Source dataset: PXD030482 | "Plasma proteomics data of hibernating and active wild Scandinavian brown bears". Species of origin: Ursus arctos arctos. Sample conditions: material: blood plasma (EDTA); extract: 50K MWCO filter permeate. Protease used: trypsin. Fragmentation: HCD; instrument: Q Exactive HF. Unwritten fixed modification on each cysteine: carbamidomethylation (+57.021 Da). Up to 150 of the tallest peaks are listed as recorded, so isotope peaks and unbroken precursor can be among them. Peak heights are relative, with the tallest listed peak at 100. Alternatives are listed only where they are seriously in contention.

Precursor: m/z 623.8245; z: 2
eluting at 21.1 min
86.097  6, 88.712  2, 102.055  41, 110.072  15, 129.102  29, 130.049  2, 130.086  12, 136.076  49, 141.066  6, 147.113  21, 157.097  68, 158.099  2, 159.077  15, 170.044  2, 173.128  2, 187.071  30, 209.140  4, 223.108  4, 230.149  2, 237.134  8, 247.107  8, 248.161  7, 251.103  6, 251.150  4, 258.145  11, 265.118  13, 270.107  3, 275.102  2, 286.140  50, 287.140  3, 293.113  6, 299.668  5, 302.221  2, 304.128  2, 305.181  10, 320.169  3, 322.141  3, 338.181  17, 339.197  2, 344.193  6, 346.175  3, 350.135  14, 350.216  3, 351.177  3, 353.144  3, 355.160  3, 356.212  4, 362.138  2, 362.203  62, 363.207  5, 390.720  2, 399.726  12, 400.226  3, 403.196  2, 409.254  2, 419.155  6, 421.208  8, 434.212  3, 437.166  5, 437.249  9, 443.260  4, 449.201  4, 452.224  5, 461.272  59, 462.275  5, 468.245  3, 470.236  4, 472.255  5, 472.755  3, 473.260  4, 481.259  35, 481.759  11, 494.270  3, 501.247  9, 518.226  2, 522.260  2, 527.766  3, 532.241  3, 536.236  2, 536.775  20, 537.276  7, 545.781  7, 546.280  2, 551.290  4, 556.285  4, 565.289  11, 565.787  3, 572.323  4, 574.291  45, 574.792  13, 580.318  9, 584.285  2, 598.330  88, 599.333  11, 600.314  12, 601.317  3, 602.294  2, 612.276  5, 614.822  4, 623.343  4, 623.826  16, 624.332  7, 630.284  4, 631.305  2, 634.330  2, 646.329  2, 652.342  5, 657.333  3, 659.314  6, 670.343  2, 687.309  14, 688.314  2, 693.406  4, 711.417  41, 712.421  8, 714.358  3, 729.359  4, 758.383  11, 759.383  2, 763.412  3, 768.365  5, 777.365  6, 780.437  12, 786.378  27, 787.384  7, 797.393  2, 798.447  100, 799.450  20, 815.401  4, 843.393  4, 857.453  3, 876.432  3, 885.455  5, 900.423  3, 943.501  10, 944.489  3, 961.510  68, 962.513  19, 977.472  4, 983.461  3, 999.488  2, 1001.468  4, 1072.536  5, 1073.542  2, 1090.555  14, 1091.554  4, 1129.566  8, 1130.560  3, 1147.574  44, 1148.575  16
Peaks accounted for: 86.097: Imm-L/I, 102.055: Imm-E, 110.072: Imm-H, 129.102: a2, 130.086: y1-NH3, 136.076: Imm-Y, 141.066: internal GT-H2O, 147.113: y1, 157.097: b2, 158.099: b2 M+1, 159.077: internal GT, 187.071: internal GE, 209.140: internal HV-CO, 223.108: internal YS-CO, 230.149: y2-H2O, 237.134: internal HV, 248.161: y2, 251.103: internal YS, 251.150: internal LH, 258.145: a3, 265.118: internal EY-CO, 275.102: internal EY-H2O, 286.140: b3, 287.140: b3 M+1, 293.113: internal EY, 299.668: y6²⁺, 305.181: y3, 320.169: internal SLH-H2O, 338.181: internal SLH, 344.193: y4-H2O, 350.135: internal GEY, 350.216: internal LHV, 351.177: internal HVGG, 356.212: y7²⁺, 362.203: y4, 363.207: y4 M+1, 390.720: y8-H2O²⁺, 399.726: y8²⁺, 400.226: y8²⁺ M+1, 421.208: a4, 437.166: internal GEYS, 437.249: internal SLHV, 443.260: y5-H2O, 449.201: b4, 461.272: y5, 462.275: y5 M+1, 472.255: y9-H2O²⁺, 472.755: y9-H2O²⁺ M+1, 481.259: y9²⁺, 481.759: y9²⁺ M+1, 501.247: internal YSLH, 518.226: b5-H2O, 536.236: b5, 536.775: y10-H2O²⁺, 537.276: y10-H2O²⁺ M+1, 545.781: y10²⁺, 546.280: y10²⁺ M+1, 565.289: y11-H2O²⁺, 565.787: y11-H2O²⁺ M+1, 574.291: y11²⁺, 574.792: y11²⁺ M+1, 580.318: y6-H2O, 598.330: y6, 599.333: y6 M+1, 614.822: precursor-H2O²⁺, 623.826: precursor²⁺, 624.332: precursor²⁺ M+1, 631.305: b6-H2O, 693.406: y7-H2O, 711.417: y7, 712.421: y7 M+1, 758.383: a7, 759.383: a7 M+1, 768.365: b7-H2O, 780.437: y8-H2O, 786.378: b7, 787.384: b7 M+1, 798.447: y8, 799.450: y8 M+1, 943.501: y9-H2O, 944.489: y9-NH3, 961.510: y9, 962.513: y9 M+1, 999.488: b10, 1072.536: y10-H2O, 1073.542: y10-H2O M+1, 1090.555: y10, 1091.554: y10 M+1, 1129.566: y11-H2O, 1147.574: y11, 1148.575: y11 M+1
Proposed peptide: VGEYSLHVGGTK (prob. 99%)
Calculated monoisotopic mass: 1245.6354 Da | Bonds covered: 11 of 11 | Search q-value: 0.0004 | Observed mass: 1245.634 Da | Residues the ladder does not order: none